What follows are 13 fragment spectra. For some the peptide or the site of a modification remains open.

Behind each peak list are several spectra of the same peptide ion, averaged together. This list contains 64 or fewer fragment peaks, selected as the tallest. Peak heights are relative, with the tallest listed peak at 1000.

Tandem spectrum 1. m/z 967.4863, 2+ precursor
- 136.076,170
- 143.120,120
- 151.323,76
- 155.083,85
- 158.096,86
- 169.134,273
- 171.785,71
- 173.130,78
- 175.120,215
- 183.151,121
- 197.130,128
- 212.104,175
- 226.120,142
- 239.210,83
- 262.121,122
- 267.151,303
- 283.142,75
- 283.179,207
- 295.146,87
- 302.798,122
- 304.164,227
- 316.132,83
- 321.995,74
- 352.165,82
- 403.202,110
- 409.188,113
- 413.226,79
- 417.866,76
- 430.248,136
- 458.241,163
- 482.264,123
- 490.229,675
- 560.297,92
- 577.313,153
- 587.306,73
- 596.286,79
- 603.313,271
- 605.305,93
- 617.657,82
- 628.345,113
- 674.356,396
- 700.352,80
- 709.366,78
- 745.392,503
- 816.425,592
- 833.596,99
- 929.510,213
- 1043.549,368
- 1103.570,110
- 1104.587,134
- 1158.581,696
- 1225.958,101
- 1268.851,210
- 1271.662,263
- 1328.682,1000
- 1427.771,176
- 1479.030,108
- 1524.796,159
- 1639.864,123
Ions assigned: 175.120 y(1) +R; 304.164 y(2) +E; 490.229 y(4) +GE; 603.313 y(5) +I; 674.356 y(6) +A; 745.392 y(7) +A; 816.425 y(8) +A; 929.510 y(9) +L; 295.146 b(2) +FF; 352.165 b(3) +G; 409.188 b(4) +G; 605.305 b(6) +PV; 158.096 y(1)-NH3; 587.306 b(6)-H2O; 267.151 a(2); 577.313 a(6); 212.104 internal GGP; 262.121 internal FGG; 482.264 internal PVGLD
Sequence: FFGGPVGLDN[+0.9840]LAAAIGEER (confidence 0.99)

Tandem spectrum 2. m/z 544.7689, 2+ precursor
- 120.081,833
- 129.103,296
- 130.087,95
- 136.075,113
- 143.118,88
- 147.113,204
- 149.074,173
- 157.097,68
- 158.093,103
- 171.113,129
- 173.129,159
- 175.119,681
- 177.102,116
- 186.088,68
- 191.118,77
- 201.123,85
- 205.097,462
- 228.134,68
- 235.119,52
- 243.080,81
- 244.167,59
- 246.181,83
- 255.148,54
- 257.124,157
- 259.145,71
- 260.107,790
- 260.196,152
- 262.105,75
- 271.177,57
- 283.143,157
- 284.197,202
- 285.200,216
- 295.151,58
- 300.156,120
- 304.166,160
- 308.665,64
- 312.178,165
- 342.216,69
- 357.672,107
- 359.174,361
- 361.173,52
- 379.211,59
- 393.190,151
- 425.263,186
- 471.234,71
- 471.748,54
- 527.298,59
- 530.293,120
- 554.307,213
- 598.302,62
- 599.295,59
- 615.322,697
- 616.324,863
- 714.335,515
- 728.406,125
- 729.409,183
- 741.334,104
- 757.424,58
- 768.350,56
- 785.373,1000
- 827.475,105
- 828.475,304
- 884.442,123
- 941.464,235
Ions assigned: 175.119 y(1) +R; 312.178 y(2) +H; 425.263 y(3) +L; 554.307 y(4) +E; 714.335 y(5) +C[+57.0215]; 357.672 y(5)++; 785.373 y(6) +A; 393.190 y(6)++; 884.442 y(7) +V; 941.464 y(8) +G; 471.234 y(8)++; 205.097 b(2) +FG; 304.166 b(3) +V; 158.093 y(1)-NH3; 295.151 y(2)-NH3; 768.350 y(6)-NH3; 177.102 a(2); 129.103 internal GV-CO; 143.118 internal VA-CO; 157.097 internal GV; 171.113 internal VA; 228.134 internal GVA; 120.081 imm(F)
Sequence: FGVAC[+57.0215]ELHR (confidence 0.99)

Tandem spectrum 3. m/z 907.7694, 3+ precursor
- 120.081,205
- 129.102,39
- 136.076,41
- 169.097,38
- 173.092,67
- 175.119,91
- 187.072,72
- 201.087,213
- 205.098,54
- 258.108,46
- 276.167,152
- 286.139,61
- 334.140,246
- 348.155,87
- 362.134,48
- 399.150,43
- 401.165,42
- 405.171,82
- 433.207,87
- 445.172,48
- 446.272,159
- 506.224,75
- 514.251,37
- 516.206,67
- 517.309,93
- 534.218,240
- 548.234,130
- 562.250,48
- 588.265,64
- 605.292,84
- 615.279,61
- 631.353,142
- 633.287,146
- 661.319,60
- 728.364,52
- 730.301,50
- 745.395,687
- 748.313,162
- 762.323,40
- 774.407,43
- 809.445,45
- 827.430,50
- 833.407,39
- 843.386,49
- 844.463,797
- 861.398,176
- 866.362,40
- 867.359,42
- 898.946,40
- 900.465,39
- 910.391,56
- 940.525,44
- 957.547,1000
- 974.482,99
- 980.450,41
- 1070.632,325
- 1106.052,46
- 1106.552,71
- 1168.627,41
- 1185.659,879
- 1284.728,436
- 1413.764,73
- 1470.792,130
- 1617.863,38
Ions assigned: 175.119 y(1) +R; 910.391 y(8); 833.407 y(16)++; 120.081 imm(F)
Sequence: FSVGLGHGWDSIVSVNGVDTGETTMR (confidence 0.60) / another sequence or form (confidence 0.40)

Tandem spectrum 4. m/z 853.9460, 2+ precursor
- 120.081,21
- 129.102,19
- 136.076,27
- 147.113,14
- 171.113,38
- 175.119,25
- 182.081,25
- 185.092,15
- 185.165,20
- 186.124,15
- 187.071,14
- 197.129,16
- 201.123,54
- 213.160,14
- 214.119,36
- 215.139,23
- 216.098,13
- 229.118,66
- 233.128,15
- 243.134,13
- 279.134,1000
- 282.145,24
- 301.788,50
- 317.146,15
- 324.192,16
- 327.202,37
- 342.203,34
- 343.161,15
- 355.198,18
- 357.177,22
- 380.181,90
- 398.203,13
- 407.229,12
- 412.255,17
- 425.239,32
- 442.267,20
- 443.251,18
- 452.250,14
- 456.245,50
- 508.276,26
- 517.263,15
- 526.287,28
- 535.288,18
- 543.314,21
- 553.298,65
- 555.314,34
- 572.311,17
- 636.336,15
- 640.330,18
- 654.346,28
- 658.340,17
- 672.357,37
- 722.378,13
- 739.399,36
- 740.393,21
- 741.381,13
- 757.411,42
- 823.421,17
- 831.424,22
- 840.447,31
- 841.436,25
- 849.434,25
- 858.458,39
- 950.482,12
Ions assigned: 182.081 y(1) +Y; 279.134 y(2) +P; 380.181 y(3) +T; 849.434 y(8); 950.482 y(9) +T; 229.118 b(2) +EV; 342.203 b(3) +L; 443.251 b(4) +T; 658.340 b(6) +TN; 757.411 b(7) +V; 858.458 b(8) +T; 831.424 y(8)-H2O; 324.192 b(3)-H2O; 425.239 b(4)-H2O; 526.287 b(5)-H2O; 640.330 b(6)-H2O; 739.399 b(7)-H2O; 840.447 b(8)-H2O; 841.436 b(8)-NH3; 201.123 a(2); 171.113 internal GL; 185.165 internal VL-CO; 186.124 internal NV-CO; 197.129 internal LT-H2O; 213.160 internal VL; 214.119 internal NV; 215.139 internal LT; 216.098 internal TN; 317.146 internal TTN; 357.177 internal PTTG; 136.076 imm(Y); 740.393 b(7)-H2O iso1
Sequence: EVLTTNVTPTTGLTPY (confidence 0.99)

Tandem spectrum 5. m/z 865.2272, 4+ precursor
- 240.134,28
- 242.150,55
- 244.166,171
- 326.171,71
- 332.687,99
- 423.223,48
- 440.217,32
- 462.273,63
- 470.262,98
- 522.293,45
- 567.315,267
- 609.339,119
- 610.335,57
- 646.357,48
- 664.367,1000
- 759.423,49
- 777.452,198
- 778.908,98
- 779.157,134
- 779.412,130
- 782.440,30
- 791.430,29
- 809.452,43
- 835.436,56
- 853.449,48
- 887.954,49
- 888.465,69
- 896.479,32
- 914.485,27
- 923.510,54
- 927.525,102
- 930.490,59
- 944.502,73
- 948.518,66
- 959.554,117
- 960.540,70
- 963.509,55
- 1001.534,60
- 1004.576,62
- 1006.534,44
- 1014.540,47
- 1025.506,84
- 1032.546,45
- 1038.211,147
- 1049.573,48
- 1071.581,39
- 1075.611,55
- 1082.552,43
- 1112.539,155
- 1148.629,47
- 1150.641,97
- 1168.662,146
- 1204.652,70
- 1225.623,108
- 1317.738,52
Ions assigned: 244.166 y(2) +PK; 470.262 y(4) +PE; 567.315 y(5) +P; 664.367 y(6) +P; 332.687 y(6)++; 777.452 y(7) +L; 1004.576 y(9) +NL; 1075.611 y(10) +A; 1204.652 y(11) +E; 1317.738 y(12) +L; 609.339 b(5); 835.436 b(7) +PE; 948.518 b(8) +I; 1049.573 b(9) +T; 1148.629 b(10) +V; 1014.540 b(19)++; 646.357 y(6)-H2O; 1032.546 b(9)-NH3; 809.452 b(15)-H2O++; 242.150 internal GAI; 462.273 internal KYGL; 610.335 b(5) iso1
Sequence: FKYGLPEITVSSLSLYTGAILEANLLPPPEPK (confidence 0.90)

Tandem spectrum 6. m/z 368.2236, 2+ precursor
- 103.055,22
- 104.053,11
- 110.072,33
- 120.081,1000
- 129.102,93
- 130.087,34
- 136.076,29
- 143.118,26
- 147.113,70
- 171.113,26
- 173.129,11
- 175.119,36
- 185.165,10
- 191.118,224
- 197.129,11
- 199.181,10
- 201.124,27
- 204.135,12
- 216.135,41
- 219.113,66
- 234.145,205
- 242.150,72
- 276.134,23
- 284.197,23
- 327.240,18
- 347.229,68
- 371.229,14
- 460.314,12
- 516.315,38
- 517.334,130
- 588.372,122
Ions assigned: 147.113 y(1) +K; 234.145 y(2) +S; 347.229 y(3) +I; 460.314 y(4) +L; 517.334 y(5) +G; 588.372 y(6) +A; 219.113 b(2) +FA; 276.134 b(3) +G; 129.102 y(1)-H2O; 130.087 y(1)-NH3; 216.135 y(2)-H2O; 191.118 a(2); 143.118 internal GL-CO; 171.113 internal GL; 173.129 internal IS-CO; 201.124 internal IS; 242.150 internal AGL; 284.197 internal GLI; 371.229 internal GLIS; 120.081 imm(F)
Sequence: FAGLISK (confidence 0.99)

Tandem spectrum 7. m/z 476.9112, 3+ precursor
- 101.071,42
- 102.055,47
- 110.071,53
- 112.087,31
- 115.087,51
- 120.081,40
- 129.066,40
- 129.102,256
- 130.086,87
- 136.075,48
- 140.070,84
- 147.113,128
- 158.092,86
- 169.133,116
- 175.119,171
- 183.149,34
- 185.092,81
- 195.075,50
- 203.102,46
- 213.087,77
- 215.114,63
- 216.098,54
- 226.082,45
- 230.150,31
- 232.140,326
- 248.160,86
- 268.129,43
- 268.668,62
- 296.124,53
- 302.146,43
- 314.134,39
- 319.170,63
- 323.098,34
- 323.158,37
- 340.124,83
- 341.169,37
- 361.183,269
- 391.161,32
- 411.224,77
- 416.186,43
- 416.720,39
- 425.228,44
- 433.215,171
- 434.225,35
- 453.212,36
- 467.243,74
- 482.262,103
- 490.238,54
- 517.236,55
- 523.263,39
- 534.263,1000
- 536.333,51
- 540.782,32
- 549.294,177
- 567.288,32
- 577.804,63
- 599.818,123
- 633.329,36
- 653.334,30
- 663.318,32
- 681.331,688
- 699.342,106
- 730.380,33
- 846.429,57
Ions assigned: 175.119 y(1) +R; 232.140 y(2) +G; 319.170 y(3) +S; 433.215 y(4) +N; 534.263 y(5) +T; 633.329 y(6) +V; 730.380 y(7) +P; 549.294 y(10)++ +PRN; 599.818 y(11)++ +T; 699.342 b(6); 158.092 y(1)-NH3; 215.114 y(2)-NH3; 302.146 y(3)-NH3; 416.186 y(4)-NH3; 517.236 y(5)-NH3; 540.782 y(10)-NH3++; 213.087 b(2)-H2O; 314.134 b(3)-H2O; 567.288 b(5)-H2O; 681.331 b(6)-H2O; 341.169 b(6)-H2O++; 102.055 a(1); 203.102 a(2); 216.098 internal TN; 112.087 imm(R-NH3); 434.225 y(4) iso1
Sequence: ETTPRNPVTNSGR (confidence 0.99)

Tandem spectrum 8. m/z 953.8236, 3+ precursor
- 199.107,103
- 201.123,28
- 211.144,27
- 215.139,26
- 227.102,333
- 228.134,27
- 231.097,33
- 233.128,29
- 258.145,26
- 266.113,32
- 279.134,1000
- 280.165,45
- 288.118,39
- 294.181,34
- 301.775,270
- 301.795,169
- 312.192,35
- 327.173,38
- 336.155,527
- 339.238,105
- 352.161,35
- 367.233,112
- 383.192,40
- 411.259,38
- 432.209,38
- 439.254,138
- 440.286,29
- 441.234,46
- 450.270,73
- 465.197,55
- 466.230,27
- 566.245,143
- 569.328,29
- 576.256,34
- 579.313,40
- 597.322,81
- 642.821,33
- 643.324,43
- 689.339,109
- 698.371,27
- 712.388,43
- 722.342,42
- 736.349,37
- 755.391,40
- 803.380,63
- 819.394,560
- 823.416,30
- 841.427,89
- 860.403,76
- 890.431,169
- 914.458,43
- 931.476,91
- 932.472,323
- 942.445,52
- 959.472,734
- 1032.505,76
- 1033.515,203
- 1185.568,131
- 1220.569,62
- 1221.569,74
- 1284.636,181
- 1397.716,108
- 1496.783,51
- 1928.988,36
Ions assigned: 279.134 y(2) +PY; 336.155 y(3) +G; 465.197 y(4) +E; 566.245 y(5) +T; 736.349 y(7) +GI; 932.472 y(9) +PV; 1033.515 y(10) +T; 576.256 b(4); 689.339 b(5) +L; 803.380 b(6) +N; 860.403 b(7) +G; 959.472 b(8) +V; 1185.568 b(10) +PE; 1284.636 b(11) +V; 642.821 b(11)++; 1397.716 b(12) +I; 1496.783 b(13) +V; 914.458 y(9)-H2O; 942.445 b(8)-NH3; 931.476 a(8); 199.107 internal TP; 201.123 internal VT; 215.139 internal IT; 227.102 internal PE; 228.134 internal LN; 231.097 internal TE; 258.145 internal GVT; 288.118 internal TEG; 367.233 internal PVGI; 383.192 internal GVPE; 439.254 internal PEVI; 597.322 internal PVGITE; 643.324 b(11)++ iso1
Sequence: FYQHLNGVPEVIVSSGVTPVGITEGPY (confidence 0.99)

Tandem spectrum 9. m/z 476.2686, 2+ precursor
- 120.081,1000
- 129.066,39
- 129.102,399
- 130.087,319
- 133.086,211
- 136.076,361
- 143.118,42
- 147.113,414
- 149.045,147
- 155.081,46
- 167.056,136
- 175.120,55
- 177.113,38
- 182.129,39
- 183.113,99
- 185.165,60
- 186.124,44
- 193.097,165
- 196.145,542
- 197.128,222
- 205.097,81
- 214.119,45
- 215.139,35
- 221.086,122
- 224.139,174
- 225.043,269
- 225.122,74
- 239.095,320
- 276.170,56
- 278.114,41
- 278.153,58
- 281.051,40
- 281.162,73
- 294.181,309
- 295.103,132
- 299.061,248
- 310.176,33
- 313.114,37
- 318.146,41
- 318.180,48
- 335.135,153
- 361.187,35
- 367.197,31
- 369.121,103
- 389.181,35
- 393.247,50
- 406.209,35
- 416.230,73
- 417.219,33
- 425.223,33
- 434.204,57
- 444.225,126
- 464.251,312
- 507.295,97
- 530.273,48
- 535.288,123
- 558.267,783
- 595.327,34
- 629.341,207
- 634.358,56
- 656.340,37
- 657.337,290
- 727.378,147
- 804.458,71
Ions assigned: 147.113 y(1) +K; 310.176 y(2) +Y; 367.197 y(3) +G; 464.251 y(4) +P; 535.288 y(5) +A; 634.358 y(6) +V; 804.458 y(8) +GL; 205.097 b(2) +FG; 318.180 b(3) +L; 129.102 y(1)-H2O; 130.087 y(1)-NH3; 318.146 internal PGY; 389.181 internal APGY; 120.081 imm(F); 136.076 imm(Y)
Sequence: FGLVAPGYK (confidence 0.99)

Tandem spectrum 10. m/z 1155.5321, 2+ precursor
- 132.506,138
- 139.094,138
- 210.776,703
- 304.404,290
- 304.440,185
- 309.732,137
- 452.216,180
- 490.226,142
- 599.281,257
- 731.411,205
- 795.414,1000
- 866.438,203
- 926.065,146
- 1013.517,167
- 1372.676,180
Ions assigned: 452.216 y(4); 599.281 y(5) +F; 795.414 y(7) +PV; 866.438 y(8) +A; 1013.517 y(9) +F; 490.226 b(4); 731.411 y(7)-CH4SO
Sequence: FDLNVANM[+15.9949]DNFFAPVFTM[+15.9949]GK (confidence 0.90)

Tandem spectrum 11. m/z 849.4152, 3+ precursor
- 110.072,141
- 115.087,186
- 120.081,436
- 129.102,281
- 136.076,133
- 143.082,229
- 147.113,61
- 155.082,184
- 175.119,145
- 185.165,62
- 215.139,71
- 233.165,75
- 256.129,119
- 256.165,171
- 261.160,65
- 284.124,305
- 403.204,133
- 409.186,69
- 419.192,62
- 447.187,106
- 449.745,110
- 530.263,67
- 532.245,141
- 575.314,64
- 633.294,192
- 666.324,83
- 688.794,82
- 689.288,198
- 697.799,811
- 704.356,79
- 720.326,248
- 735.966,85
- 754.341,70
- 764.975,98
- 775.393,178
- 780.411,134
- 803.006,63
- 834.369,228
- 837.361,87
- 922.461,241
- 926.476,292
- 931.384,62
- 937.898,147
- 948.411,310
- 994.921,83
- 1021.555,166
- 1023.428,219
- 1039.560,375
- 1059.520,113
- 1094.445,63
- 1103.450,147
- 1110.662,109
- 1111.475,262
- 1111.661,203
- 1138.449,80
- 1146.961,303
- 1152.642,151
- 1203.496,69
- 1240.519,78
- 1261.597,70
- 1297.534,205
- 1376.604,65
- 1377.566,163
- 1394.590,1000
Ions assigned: 175.119 y(1) +R; 403.204 y(3) +NN; 532.245 y(4) +E; 633.294 y(5) +T; 720.326 y(6) +S; 834.369 y(7) +N; 948.411 y(8) +N; 1111.475 y(9) +Y; 1240.519 y(10) +E; 1297.534 y(11) +G; 1394.590 y(12) +P; 697.799 y(12)++; 754.341 y(13)++ +I; 261.160 b(2) +FL; 926.476 b(7); 1039.560 b(8) +I; 1152.642 b(9) +I; 931.384 y(8)-NH3; 1094.445 y(9)-NH3; 1377.566 y(12)-NH3; 688.794 y(12)-H2O++; 689.288 y(12)-NH3++; 1021.555 b(8)-H2O; 233.165 a(2); 155.082 internal PG; 284.124 internal PGE; 409.186 internal NFF; 447.187 internal PGEY; 120.081 imm(F); 136.076 imm(Y)
Sequence: FLKENFFIIPGEYNNSTENNR (confidence 0.99)

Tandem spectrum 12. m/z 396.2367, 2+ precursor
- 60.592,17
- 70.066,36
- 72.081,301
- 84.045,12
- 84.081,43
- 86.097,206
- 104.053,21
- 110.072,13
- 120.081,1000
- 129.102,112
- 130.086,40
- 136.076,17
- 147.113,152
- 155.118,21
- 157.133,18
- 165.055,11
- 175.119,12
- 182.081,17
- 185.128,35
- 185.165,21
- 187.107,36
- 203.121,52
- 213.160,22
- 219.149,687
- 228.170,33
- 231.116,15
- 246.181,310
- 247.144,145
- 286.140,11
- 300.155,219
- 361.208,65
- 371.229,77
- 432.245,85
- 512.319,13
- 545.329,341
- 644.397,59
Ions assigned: 147.113 y(1) +K; 246.181 y(2) +V; 361.208 y(3) +D; 432.245 y(4) +A; 545.329 y(5) +L; 644.397 y(6) +V; 247.144 b(2) +FV; 129.102 y(1)-H2O; 130.086 y(1)-NH3; 228.170 y(2)-H2O; 219.149 a(2); 157.133 internal LA-CO; 185.128 internal LA; 185.165 internal VL-CO; 213.160 internal VL; 286.140 internal ADV; 300.155 internal LAD; 72.081 imm(V); 84.081 imm(K-NH3); 86.097 imm(L/I); 120.081 imm(F)
Sequence: FVLADVK (confidence 0.99)

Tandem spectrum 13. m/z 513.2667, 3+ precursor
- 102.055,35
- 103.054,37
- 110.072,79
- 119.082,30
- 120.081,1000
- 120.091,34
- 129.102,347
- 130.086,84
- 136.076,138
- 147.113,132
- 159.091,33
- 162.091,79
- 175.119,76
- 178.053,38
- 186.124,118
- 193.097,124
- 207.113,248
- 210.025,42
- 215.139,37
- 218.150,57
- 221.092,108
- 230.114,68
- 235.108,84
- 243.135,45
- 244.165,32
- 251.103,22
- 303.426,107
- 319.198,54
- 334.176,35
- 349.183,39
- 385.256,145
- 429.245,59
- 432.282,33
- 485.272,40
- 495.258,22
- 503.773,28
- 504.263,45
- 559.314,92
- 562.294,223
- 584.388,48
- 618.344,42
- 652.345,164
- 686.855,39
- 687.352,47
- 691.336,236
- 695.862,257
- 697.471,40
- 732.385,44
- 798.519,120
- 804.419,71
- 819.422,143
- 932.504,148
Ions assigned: 147.113 y(1) +K; 218.150 y(2) +A; 319.198 y(3) +T; 432.282 y(4) +L; 618.344 y(6) +GE; 732.385 y(7) +N; 819.422 y(8) +S; 932.504 y(9) +L; 559.314 y(11)++ +GK; 652.345 y(13)++ +GE; 695.862 y(14)++ +S; 235.108 b(2) +FS; 129.102 y(1)-H2O; 130.086 y(1)-NH3; 686.855 y(14)-H2O++; 207.113 a(2); 186.124 internal GK; 215.139 internal LT; 243.135 internal EL; 102.055 imm(E); 120.081 imm(F); 687.352 y(14)-H2O++ iso1
Sequence: FSGEGKLSNGELTAK (confidence 0.99)

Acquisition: The specimen is from Escherichia coli. Dissociation method: HCD.